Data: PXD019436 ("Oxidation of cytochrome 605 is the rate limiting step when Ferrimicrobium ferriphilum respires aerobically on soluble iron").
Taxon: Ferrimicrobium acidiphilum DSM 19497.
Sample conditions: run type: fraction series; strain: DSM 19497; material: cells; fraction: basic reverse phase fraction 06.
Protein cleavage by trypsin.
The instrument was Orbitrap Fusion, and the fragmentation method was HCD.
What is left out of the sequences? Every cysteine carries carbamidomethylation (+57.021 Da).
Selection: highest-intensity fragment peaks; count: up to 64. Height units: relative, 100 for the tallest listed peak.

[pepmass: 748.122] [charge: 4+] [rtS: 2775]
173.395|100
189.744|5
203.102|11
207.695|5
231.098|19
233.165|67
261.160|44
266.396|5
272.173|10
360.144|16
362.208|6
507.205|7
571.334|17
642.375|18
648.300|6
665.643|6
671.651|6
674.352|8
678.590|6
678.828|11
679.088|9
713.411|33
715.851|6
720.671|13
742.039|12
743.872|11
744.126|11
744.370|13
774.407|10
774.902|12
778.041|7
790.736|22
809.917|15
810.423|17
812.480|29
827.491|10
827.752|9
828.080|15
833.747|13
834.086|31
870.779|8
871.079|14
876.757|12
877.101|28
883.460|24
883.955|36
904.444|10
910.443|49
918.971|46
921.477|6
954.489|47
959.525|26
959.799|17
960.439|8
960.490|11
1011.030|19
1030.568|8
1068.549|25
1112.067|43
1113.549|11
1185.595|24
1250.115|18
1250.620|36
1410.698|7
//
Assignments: y(2) = 272.173, y(4) = 571.334, y(5) = 642.375, y(6) = 713.411, y(7) = 812.480, y(13)²⁺ = 774.407, y(14)²⁺ = 809.917, y(15)²⁺ = 883.460, y(16)²⁺ = 918.971, y(17)²⁺ = 954.489, y(18)²⁺ = 1011.030, y(18)³⁺ = 674.352, y(19)²⁺ = 1068.549, y(20)²⁺ = 1112.067, y(21)²⁺ = 1185.595, y(21)³⁺ = 790.736, y(22)²⁺ = 1250.115, y(22)³⁺ = 833.747, y(23)³⁺ = 876.757, y(24)³⁺ = 910.443, b(2) = 261.160, b(3) = 362.208, a(2) = 233.165, parent-NH3⁴⁺ = 743.872, int TE-CO = 203.102, int TE = 231.098, int TEE = 360.144, parent-NH3⁴⁺ isotope = 744.126, parent-NH3⁴⁺ 2nd isotope = 744.370, y(13)²⁺ isotope = 774.902, y(14)²⁺ isotope = 810.423, y(22)³⁺ isotope = 834.086, y(15)²⁺ isotope = 883.955, y(22)²⁺ isotope = 1250.620
Proposed peptide: IFTEEFSDLAAFAHENHAFVAAWIPR (confidence 0.99)
Modifications: none
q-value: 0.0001
Organism: Ferrimicrobium acidiphilum
Stretches of unproven order: I1-F2, H14-F19, W23-I24, P25-R26